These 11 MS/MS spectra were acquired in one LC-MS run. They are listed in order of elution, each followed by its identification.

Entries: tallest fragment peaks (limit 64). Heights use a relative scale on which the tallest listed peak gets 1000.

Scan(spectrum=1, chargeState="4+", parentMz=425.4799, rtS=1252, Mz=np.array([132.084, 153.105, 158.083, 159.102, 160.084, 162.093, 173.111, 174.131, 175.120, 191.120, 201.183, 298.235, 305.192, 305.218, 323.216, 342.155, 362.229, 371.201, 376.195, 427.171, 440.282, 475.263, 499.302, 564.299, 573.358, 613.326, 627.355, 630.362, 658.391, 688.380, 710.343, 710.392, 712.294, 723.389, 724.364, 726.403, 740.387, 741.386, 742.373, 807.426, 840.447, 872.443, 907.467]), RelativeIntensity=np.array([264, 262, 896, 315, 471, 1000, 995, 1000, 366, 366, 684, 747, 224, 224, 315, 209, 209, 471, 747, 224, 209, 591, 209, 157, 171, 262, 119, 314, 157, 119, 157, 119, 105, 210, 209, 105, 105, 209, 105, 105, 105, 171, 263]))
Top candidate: [iTRAQ8plex]-GHNQPC[Carbamidomethyl]LLVGSGR
Match probability: 99%
PTMs: an iTRAQ 8-plex tag on the N-terminus and carbamidomethylation on C6
Elemental formula: C64[13C]7H119N24[15N]O21S
Precursor mass error: -2.0 ppm
Protein's organism: Felis catus
Precursor neutral mass: 1697.890 Da
Assignments: 175.120 [y1] | 362.229 [b1] | 371.201 [b4++] | 376.195 [y4] | 475.263 [y5] | 499.302 [b2] | 613.326 [b3] | 723.389 [b4-H2O] | 724.364 [b4-NH3] | 741.386 [b4]

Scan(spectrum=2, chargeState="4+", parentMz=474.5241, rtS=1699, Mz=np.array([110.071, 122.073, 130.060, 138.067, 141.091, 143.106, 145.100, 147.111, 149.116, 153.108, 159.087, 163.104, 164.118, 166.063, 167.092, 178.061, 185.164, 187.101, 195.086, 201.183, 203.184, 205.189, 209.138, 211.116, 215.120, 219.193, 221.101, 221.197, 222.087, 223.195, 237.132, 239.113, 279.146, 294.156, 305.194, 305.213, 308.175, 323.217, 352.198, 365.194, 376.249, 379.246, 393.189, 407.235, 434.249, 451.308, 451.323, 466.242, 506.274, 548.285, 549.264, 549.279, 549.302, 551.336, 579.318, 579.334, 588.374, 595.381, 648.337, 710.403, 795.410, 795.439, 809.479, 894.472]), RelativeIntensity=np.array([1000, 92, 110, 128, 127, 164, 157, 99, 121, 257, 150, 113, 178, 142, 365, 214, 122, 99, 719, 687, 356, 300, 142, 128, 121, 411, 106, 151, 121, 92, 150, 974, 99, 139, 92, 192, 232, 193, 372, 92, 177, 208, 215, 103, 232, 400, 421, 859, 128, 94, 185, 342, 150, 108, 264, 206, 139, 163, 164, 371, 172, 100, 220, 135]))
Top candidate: [iTRAQ8plex]-EDVFVHQTAIK[iTRAQ8plex]
Match probability: 98%
PTMs: an iTRAQ 8-plex tag on the N-terminus and an iTRAQ 8-plex tag on K11
Elemental formula: C72[13C]14H139N21[15N]2O24
Precursor mass error: -5.3 ppm
Precursor neutral mass: 1894.067 Da
Assignments: 110.071 [Imm-H] | 434.249 [b1] | 451.323 [y1] | 549.279 [b2] | 648.337 [b3] | 795.410 [b4] | 894.472 [b5]

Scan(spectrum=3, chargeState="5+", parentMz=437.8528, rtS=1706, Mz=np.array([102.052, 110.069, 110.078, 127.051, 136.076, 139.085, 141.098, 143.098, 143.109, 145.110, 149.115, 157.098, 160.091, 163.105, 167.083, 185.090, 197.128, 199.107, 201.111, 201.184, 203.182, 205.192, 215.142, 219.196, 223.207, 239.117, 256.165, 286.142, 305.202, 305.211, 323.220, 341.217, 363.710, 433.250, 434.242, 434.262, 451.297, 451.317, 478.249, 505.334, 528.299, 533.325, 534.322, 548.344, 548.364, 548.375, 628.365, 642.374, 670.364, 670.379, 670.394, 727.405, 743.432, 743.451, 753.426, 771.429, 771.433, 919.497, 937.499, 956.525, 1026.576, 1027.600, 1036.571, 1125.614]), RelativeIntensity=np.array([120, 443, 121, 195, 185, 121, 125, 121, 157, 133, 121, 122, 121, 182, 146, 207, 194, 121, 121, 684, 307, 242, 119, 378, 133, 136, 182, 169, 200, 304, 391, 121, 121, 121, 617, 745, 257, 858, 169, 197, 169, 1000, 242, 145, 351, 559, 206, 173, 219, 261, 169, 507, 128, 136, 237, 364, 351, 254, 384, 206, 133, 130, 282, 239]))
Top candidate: [iTRAQ8plex]-EVHTPSVAVELGNPK[iTRAQ8plex]
Match probability: 99%
PTMs: an iTRAQ 8-plex tag on the N-terminus and an iTRAQ 8-plex tag on K15
Elemental formula: C83[13C]14H161N25[15N]2O29
Precursor mass error: -4.0 ppm
Protein's organism: Felis catus
Precursor neutral mass: 2184.228 Da
Assignments: 110.069 [Imm-H] | 305.211 [cleaved tag] | 434.262 [b1] | 451.317 [y1] | 505.334 [a2] | 533.325 [b2] | 548.375 [y2] | 670.379 [b3] | 743.432 [a4] | 753.426 [b4-H2O] | 771.429 [b4] | 937.499 [b6-H2O] | 1036.571 [b7-H2O] | 1125.614 [b8]

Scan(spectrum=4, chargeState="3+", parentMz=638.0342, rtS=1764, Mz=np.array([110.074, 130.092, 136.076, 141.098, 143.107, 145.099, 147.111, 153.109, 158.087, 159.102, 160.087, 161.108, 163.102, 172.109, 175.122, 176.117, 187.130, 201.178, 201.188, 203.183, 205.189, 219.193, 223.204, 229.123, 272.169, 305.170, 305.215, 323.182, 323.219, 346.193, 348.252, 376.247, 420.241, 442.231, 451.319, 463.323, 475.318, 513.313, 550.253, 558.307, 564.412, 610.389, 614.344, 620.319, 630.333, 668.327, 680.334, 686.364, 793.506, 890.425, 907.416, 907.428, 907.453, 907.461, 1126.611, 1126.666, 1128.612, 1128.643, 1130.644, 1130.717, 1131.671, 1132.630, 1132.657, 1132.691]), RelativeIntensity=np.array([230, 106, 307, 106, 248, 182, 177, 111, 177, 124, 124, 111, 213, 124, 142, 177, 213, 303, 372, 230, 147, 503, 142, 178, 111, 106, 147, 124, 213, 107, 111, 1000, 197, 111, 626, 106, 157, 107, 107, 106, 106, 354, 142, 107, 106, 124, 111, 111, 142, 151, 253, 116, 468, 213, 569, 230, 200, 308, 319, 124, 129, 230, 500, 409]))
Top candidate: [iTRAQ8plex]-DRDTDVLSAALK[iTRAQ8plex]
Match probability: 90%
PTMs: an iTRAQ 8-plex tag on the N-terminus and an iTRAQ 8-plex tag on K12
Elemental formula: C68[13C]14H142N22[15N]2O27
Precursor mass error: -4.1 ppm
Protein's organism: Felis catus
Precursor neutral mass: 1911.081 Da
Assignments: 305.215 [cleaved tag] | 346.193 [b3++] | 420.241 [b1] | 451.319 [y1] | 564.412 [y2] | 630.333 [b9-H2O++] | 793.506 [y5] | 890.425 [b5-NH3] | 907.453 [b5]

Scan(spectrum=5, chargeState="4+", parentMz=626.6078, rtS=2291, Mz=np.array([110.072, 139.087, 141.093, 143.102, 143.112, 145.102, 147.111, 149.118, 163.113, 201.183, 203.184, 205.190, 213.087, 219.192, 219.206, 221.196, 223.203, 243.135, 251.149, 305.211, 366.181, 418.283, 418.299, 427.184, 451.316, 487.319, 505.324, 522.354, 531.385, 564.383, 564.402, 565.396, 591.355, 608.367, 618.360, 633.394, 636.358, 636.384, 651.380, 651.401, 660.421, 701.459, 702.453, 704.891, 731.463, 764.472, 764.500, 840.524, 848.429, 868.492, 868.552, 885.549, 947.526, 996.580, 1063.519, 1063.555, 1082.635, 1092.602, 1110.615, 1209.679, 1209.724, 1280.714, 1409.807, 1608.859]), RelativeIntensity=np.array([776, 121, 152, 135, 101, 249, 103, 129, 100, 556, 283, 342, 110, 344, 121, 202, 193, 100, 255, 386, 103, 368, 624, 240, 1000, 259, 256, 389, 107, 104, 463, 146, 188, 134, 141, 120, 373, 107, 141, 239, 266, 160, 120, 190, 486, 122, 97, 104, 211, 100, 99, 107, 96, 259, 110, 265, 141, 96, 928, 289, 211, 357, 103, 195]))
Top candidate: [iTRAQ8plex]-ILEAHQNVAQMSLIEAK[iTRAQ8plex]
Match probability: 99%
PTMs: an iTRAQ 8-plex tag on the N-terminus and an iTRAQ 8-plex tag on K17
Elemental formula: C96[13C]14H187N29[15N]2O32S
Precursor mass error: -2.7 ppm
Protein's organism: Felis catus
Precursor neutral mass: 2502.402 Da
Assignments: 110.072 [Imm-H] | 243.135 [LE internal] | 305.211 [cleaved tag] | 418.299 [b1] | 451.316 [y1] | 505.324 [y2-NH3] | 522.354 [y2] | 531.385 [b2] | 633.394 [y3-H2O] | 651.401 [y3] | 660.421 [b3] | 704.891 [b10++] | 731.463 [b4] | 764.472 [y4] | 996.580 [b6] | 1092.602 [b7-H2O] | 1110.615 [b7] | 1209.679 [b8] | 1280.714 [b9] | 1608.859 [b12-H2O]

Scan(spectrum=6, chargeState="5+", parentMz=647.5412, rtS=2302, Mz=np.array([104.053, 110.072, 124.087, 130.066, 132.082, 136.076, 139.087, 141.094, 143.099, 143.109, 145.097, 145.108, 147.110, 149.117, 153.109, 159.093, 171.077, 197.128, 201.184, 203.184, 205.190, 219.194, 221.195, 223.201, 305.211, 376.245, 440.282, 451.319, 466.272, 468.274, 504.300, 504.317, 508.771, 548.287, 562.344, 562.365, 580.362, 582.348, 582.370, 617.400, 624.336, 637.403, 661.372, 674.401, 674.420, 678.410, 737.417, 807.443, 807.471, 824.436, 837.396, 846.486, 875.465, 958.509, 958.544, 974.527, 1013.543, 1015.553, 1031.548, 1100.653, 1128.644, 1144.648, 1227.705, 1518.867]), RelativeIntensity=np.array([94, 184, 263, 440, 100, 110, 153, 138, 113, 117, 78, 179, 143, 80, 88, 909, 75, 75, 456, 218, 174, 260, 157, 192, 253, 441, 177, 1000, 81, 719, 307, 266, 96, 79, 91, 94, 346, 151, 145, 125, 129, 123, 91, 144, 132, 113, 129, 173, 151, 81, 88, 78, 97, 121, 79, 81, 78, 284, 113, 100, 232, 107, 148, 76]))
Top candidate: [iTRAQ8plex]-AQLGPLQQHLQDSQQEISSMQMK[iTRAQ8plex]
Match probability: 90%
PTMs: an iTRAQ 8-plex tag on the N-terminus and an iTRAQ 8-plex tag on K23
Elemental formula: C123[13C]14H229N39[15N]2O44S2
Precursor mass error: -3.0 ppm
Protein's organism: Felis catus
Precursor neutral mass: 3232.670 Da
Assignments: 104.053 [Imm-M] | 110.072 [Imm-H] | 305.211 [cleaved tag] | 376.245 [b1] | 451.319 [y1] | 504.300 [b2] | 582.348 [y2] | 617.400 [b3] | 674.420 [b4] | 824.436 [y4-NH3] | 1518.867 [b11]

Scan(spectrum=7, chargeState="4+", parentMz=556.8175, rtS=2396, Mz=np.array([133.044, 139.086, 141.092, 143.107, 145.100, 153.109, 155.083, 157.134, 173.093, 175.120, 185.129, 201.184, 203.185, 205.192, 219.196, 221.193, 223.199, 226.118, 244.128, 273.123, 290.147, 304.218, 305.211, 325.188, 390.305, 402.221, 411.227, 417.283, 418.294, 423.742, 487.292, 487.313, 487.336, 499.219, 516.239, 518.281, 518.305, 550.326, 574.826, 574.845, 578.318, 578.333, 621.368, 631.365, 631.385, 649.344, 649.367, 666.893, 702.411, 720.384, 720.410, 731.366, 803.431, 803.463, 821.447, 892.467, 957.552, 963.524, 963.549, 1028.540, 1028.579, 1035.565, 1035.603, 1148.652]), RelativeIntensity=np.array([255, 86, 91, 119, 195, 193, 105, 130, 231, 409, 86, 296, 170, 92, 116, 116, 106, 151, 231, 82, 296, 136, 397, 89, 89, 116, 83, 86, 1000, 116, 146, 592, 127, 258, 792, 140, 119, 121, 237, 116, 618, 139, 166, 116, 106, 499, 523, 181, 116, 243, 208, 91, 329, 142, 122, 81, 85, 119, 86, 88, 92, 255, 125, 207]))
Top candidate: [iTRAQ8plex]-LC[Carbamidomethyl]AATAAILSK[iTRAQ8plex]PEDR
Match probability: 99%
PTMs: an iTRAQ 8-plex tag on the N-terminus, carbamidomethylation on C2 and an iTRAQ 8-plex tag on K11
Elemental formula: C82[13C]14H166N26[15N]2O29S
Precursor mass error: -4.4 ppm
Precursor neutral mass: 2223.241 Da
Assignments: 133.044 [Imm-C(cam)] | 157.134 [AI-CO internal] | 173.093 [AT internal] | 175.120 [y1] | 185.129 [AI internal] | 226.118 [AAT-H2O internal] | 244.128 [AAT internal] | 273.123 [y2-NH3] | 290.147 [y2] | 305.211 [cleaved tag] | 390.305 [a1] | 418.294 [b1] | 499.219 [y4-NH3] | 516.239 [y4] | 518.281 [y6++] | 550.326 [a2] | 574.826 [y7++] | 578.333 [b2] | 621.368 [a3] | 631.365 [y8++] | 649.367 [b3] | 666.893 [y9++] | 702.411 [y10++] | 720.410 [b4] | 803.431 [b5-H2O] | 821.447 [b5] | 963.524 [b7] | 1035.565 [y6] | 1148.652 [y7]

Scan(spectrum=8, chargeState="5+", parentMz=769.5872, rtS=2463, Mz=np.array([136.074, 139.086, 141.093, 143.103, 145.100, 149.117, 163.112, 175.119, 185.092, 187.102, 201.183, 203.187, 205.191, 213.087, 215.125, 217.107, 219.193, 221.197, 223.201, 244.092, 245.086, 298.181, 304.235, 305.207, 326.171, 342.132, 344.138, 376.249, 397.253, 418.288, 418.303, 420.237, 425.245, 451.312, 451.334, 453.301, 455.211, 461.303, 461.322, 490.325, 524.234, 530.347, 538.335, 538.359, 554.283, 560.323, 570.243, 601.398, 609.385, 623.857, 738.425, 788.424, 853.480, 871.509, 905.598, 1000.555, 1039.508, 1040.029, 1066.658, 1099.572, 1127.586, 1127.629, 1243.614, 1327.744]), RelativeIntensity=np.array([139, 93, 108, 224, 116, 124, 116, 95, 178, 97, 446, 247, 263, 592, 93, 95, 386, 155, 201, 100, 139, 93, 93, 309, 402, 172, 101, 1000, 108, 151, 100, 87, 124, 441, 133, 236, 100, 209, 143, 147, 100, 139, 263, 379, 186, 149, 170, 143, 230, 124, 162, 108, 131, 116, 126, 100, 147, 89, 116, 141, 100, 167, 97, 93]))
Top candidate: [iTRAQ8plex]-APK[iTRAQ8plex]PEDIDEEDDDVPDLVENFDEASK[iTRAQ8plex]
Match probability: 90%
PTMs: an iTRAQ 8-plex tag on the N-terminus, an iTRAQ 8-plex tag on K3 and an iTRAQ 8-plex tag on K26
Elemental formula: C145[13C]21H259N38[15N]3O62
Precursor mass error: +0.2 ppm
Protein's organism: Felis catus
Precursor neutral mass: 3842.900 Da
Assignments: 326.171 [PDL internal] | 376.249 [b1] | 451.312 [y1] | 453.301 [b3++] | 455.211 [PEDI internal] | 538.359 [y2] | 554.283 [PDLVE internal] | 609.385 [y3] | 623.857 [b6++] | 738.425 [y4] | 905.598 [b3] | 1039.508 [b13++] | 1243.614 [y8]

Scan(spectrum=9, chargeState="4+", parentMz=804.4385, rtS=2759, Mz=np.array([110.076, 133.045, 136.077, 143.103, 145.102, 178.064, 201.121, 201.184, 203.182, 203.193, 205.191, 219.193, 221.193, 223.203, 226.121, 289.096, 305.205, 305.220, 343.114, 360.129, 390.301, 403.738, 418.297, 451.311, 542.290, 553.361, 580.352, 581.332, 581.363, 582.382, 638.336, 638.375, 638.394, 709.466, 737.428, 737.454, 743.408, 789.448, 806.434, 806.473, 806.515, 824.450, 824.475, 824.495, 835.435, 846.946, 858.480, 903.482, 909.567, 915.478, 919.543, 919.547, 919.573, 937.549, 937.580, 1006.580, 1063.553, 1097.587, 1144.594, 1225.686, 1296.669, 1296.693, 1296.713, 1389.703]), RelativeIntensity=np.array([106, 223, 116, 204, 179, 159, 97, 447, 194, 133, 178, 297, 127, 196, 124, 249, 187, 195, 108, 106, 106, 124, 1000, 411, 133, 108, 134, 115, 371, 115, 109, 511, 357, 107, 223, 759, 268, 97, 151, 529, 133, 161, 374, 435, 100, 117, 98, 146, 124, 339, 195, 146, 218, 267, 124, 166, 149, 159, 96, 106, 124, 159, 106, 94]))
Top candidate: [iTRAQ8plex]-LYGVSLC[Carbamidomethyl]QAILDETK[iTRAQ8plex]GDYEK[iTRAQ8plex]
Match probability: 99%
PTMs: an iTRAQ 8-plex tag on the N-terminus, carbamidomethylation on C7, an iTRAQ 8-plex tag on K15 and an iTRAQ 8-plex tag on K20
Elemental formula: C122[13C]21H232N33[15N]3O44S
Precursor mass error: -3.4 ppm
Protein's organism: Felis catus
Precursor neutral mass: 3213.725 Da
Assignments: 136.077 [Imm-Y] | 201.121 [SL internal] | 289.096 [C[Carbamidomethyl]Q internal] | 390.301 [a1] | 418.297 [b1] | 451.311 [y1] | 553.361 [a2] | 580.352 [y2] | 581.363 [b2] | 638.375 [b3] | 737.454 [b4] | 789.448 [y8++] | 806.473 [b5-H2O] | 824.475 [b5] | 846.946 [y9++] | 903.482 [y10++] | 909.567 [a6] | 915.478 [y5] | 919.547 [b6-H2O] | 937.580 [b6] | 1097.587 [b7] | 1296.693 [b9]

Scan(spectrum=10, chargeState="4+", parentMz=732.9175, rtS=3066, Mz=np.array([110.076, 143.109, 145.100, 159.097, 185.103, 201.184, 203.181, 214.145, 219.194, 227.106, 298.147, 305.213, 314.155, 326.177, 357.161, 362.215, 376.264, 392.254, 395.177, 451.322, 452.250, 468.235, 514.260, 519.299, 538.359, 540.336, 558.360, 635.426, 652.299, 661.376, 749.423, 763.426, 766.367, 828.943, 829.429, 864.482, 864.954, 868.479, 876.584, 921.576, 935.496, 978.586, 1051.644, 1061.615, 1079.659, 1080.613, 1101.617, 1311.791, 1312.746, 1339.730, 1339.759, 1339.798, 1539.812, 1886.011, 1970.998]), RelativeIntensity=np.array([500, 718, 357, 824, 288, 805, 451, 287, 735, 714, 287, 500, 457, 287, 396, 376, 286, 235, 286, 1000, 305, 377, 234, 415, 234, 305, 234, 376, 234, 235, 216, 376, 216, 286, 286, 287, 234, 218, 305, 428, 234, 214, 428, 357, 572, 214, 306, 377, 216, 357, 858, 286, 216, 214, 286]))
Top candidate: [iTRAQ8plex]-RLSFIGTPYWMAPEVAAVALK[iTRAQ8plex]
Match probability: 90%
PTMs: an iTRAQ 8-plex tag on the N-terminus and an iTRAQ 8-plex tag on K21
Elemental formula: C124[13C]14H218N32[15N]2O33S
Precursor mass error: -5.0 ppm
Protein's organism: Felis catus
Precursor neutral mass: 2927.641 Da
Assignments: 305.213 [cleaved tag] | 451.322 [y1] | 540.336 [b7++] | 661.376 [b9-H2O++] | 763.426 [b10++] | 828.943 [b11++] | 864.482 [b12++] | 868.479 [y13-NH3++] | 876.584 [y6] | 921.576 [b5] | 978.586 [b6] | 1079.659 [b7] | 1339.759 [b9]

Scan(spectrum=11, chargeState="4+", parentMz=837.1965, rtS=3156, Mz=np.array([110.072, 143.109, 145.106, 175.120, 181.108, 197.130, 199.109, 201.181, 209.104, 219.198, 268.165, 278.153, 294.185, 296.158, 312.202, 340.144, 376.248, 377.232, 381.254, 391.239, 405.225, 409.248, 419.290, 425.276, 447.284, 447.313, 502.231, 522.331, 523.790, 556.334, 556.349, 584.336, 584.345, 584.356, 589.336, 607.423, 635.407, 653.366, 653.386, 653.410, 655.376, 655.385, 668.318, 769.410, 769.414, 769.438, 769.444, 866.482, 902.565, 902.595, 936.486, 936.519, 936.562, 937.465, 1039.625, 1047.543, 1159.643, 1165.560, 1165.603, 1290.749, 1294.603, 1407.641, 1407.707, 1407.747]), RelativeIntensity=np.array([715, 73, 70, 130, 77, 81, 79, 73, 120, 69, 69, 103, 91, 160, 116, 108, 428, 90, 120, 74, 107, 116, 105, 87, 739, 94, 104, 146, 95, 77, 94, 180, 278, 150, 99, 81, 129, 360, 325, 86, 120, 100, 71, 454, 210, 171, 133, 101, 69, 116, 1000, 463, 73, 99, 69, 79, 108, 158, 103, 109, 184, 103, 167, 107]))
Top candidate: [iTRAQ8plex]-AAHANPPTLLLPVAHMLEGGDPADFAFLR
Match probability: 99%
PTMs: an iTRAQ 8-plex tag on the N-terminus
Elemental formula: C146[13C]7H237N40[15N]O41S
Precursor mass error: -2.3 ppm
Protein's organism: Felis catus
Precursor neutral mass: 3344.757 Da
Assignments: 110.072 [Imm-H] | 175.120 [y1] | 181.108 [AH-CO internal] | 197.130 [PV internal] | 199.109 [PT internal] | 209.104 [AH internal] | 268.165 [PVA internal] | 296.158 [PPT internal] | 340.144 [AHM internal] | 376.248 [b1] | 405.225 [PVAH internal] | 419.290 [a2] | 425.276 [PTLL internal] | 447.284 [b2] | 502.231 [PADFA internal] | 522.331 [PPTLL internal] | 523.790 [b8-H2O++] | 556.349 [a3] | 584.345 [b3] | 589.336 [b9++] | 653.386 [y5] | 655.385 [b4] | 769.414 [b5] | 866.482 [b6] | 936.486 [y8] | 1047.543 [b8-NH3] | 1159.643 [b9-H2O] | 1165.560 [y11] | 1290.749 [b10] | 1294.603 [y12] | 1407.707 [y13]

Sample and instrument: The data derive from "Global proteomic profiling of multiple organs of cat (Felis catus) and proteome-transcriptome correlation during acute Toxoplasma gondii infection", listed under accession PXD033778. Sample organism: Felis catus. The sample: time: 7 days post-infection. Proteins were digested with trypsin. The data come from TripleTOF 5600.